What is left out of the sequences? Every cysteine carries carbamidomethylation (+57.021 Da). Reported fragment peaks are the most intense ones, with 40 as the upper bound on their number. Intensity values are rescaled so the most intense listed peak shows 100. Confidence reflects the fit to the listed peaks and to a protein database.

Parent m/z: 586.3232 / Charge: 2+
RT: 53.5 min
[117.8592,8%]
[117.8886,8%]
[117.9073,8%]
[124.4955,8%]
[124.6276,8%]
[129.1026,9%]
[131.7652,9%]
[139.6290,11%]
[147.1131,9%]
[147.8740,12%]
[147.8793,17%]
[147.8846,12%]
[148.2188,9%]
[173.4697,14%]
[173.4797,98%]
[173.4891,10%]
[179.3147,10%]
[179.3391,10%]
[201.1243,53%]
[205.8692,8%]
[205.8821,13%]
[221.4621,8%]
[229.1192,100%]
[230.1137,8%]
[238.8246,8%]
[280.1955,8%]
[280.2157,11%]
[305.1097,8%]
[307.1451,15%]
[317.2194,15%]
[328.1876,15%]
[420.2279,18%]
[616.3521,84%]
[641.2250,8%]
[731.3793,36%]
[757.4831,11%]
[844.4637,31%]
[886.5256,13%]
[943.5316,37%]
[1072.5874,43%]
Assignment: VEVLDPVLCK [very strong]
Explained intensity: 49% | Cleavages seen: 7 of 9 | From protein: Metallo-beta-lactamase family protein (DVU_2014, Q72AI0) | Taxon: Nitratidesulfovibrio vulgaris | Order not shown by the fragments: V1-E2, P6-V7
Identified fragments:
ion	m/z
y1-H2O	129.1026
y1	147.1131
a2	201.1243
b2	229.1192
y2	307.1451
b3	328.1876
y3	420.2279
y5	616.3521
y6	731.3793
y7	844.4637
y8	943.5316
Looks chimeric with: VGEEVEIVGIK [z=2] - y3 317.2194, y7 757.4831, y8 886.5256, y10 1072.5874

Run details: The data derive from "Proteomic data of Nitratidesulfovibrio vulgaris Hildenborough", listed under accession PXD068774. The analysed material came from Nitratidesulfovibrio vulgaris str. Hildenborough. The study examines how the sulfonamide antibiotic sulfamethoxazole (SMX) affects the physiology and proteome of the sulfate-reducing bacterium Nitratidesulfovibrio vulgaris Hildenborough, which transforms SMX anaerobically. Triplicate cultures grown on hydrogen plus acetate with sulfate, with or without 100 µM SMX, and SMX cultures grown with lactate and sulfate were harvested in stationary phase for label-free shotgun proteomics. Conditions of this sample: strain: Hildenborough DSM 644; material: whole cell pellet; treatment: no sulfamethoxazole; dose: 0 µM; medium: hydrogen, acetate, sulfate; time: day 31, late stationary phase; extract: tryptic digest of crude extract. Protein digestion was performed with trypsin. Spectra from Orbitrap Fusion, fragmentation method HCD.